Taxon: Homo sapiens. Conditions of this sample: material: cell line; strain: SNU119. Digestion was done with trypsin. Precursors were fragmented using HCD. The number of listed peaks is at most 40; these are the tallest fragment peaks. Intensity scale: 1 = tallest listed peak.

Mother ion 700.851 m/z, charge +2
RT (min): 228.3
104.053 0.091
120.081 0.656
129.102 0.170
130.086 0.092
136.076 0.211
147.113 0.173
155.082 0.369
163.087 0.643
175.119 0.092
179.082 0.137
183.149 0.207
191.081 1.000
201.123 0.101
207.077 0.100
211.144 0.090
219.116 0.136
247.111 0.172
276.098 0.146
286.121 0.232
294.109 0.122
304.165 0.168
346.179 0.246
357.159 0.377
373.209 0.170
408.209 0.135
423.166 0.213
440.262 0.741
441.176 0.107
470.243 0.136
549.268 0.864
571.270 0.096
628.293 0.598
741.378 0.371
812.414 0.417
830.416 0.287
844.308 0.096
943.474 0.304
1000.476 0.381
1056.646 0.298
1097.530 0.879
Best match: [+43.0058]-FLPGMAIGYSSSK
How sure: 99%
Chemical formula: C63H97N15O19S; Share of listed intensity explained: 73%; Source protein: Spermidine synthase (SRM, P19623); Location: 136-148; Organism: Homo sapiens; Precursor neutral mass: 1399.687 Da
Marked peaks: y1 (147.11); y4 (408.21); y5 (571.27); y6 (628.29); y7 (741.38); y8 (812.41); y10 (1000.48); y11 (1097.53); y11^2 (549.27); b1 (191.08); b2 (304.17); b8 (830.42); y1-H2O (129.10); y1-NH3 (130.09); a1 (163.09); PG internal (155.08); LP-CO internal (183.15); LP internal (211.14); PGM internal (286.12); PGMA internal (357.16); PGMAI internal (470.24); imm M (104.05); imm F (120.08); imm Y (136.08)